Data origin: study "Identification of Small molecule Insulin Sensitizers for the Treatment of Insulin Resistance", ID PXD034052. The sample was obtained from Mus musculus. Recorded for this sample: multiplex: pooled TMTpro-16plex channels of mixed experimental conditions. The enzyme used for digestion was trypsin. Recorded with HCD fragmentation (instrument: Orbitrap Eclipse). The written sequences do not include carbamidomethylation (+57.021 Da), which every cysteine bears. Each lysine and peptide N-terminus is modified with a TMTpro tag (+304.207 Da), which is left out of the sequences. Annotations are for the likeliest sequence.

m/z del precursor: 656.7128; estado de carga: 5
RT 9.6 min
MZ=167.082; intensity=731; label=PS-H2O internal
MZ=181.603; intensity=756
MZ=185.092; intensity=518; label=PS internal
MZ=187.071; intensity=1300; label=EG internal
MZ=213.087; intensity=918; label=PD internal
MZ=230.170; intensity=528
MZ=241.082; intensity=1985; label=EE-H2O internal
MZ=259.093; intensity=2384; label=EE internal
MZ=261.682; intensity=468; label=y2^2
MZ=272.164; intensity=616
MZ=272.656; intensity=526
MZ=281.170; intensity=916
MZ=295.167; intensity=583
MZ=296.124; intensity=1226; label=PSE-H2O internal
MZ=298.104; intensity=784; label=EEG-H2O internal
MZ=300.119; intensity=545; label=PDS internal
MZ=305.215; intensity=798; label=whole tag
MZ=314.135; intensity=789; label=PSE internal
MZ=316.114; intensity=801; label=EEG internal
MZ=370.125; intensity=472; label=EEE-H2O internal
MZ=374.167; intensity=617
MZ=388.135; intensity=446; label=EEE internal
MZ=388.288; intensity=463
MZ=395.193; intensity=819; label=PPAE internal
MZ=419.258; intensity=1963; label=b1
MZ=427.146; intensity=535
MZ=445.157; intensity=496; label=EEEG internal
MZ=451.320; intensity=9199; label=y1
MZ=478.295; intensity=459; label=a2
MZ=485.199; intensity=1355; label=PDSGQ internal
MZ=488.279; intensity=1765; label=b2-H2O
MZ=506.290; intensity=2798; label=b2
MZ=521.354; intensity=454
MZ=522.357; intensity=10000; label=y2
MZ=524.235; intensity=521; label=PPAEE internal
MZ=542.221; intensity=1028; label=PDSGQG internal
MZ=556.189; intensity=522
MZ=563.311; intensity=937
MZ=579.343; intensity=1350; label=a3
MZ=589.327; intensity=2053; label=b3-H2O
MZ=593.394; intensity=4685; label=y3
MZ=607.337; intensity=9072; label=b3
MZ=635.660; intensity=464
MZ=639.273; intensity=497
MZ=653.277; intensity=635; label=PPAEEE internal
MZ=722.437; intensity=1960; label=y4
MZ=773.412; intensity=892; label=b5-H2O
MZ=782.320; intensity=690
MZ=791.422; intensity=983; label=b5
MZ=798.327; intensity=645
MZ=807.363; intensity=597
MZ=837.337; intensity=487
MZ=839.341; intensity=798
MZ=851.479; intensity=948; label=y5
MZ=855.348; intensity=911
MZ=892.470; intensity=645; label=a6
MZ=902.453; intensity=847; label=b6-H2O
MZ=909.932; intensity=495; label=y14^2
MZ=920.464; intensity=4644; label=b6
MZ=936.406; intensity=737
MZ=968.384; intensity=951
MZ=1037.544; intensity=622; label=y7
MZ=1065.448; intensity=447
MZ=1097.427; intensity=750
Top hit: NSTPSEPDSGQGPPAEEEEGEEEAAK (confidence 0.90)
Elemental formula: C123[13C]14H213N31[15N]4O57; Calculated mass: 3278.5196 Da; Precursor error: +2.5 ppm; Bond coverage: 12 of 25; Protein: Hepatoma-derived growth factor (Hdgf, P51859); Residues: 198-223; Precursor neutral mass: 3278.528 Da; Order taken from the database: P4-S5, P7-G12, P13-E19, G20-E21